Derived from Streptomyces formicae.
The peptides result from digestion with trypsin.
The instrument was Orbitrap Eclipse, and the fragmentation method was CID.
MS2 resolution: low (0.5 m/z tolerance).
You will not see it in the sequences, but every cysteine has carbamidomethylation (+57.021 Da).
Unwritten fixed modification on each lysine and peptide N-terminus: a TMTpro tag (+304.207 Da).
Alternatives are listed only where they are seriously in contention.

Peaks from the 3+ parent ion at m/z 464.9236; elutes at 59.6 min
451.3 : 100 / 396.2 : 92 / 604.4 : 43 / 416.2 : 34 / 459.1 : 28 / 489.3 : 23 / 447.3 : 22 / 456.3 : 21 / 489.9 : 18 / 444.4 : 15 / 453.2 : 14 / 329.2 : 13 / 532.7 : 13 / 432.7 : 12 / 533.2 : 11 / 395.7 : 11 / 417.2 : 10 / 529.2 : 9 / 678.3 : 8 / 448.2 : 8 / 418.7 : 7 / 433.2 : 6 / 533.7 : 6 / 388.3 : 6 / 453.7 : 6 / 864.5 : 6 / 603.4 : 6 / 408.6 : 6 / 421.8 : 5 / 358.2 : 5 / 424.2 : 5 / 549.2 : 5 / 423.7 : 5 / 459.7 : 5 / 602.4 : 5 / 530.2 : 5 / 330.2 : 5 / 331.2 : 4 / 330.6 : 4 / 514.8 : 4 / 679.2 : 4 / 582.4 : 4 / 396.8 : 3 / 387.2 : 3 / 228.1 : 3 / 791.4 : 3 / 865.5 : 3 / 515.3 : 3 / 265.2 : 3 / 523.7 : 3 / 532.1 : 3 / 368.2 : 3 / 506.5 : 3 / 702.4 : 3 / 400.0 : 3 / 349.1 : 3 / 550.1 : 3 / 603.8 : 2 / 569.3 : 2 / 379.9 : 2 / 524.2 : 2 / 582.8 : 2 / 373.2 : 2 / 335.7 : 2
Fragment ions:
329.2,y3 +GPR
416.2,y4 +S
529.2,y5 +I
265.2,y5^2+
358.2,y6^2+ +W
678.3,b5
864.5,b6 +W
432.7,b6^2+
489.3,b7^2+ +I
532.7,b8^2+ +S
459.1,precursor-H2O^3+
417.2,y4 M+1
679.2,b5 M+1
865.5,b6 M+1
First choice: GTGTGWISGPR
Chance of being right: 85%
Other contenders: GTGTGWLSGPR, probability 15%
Mods: only the fixed ones; Elemental formula: C55[13C]7H98N16[15N]2O18; Calculated mass: 1391.7482 Da; Backbone bonds with an ion: 4 of 10; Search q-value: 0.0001; From protein: Histidinol-phosphate aminotransferase (hisC, A0A291Q5Q3); Taxon: Streptomyces formicae; Neutral mass: 1391.749 Da; Residues the ladder does not order: G1-G5, G9-R11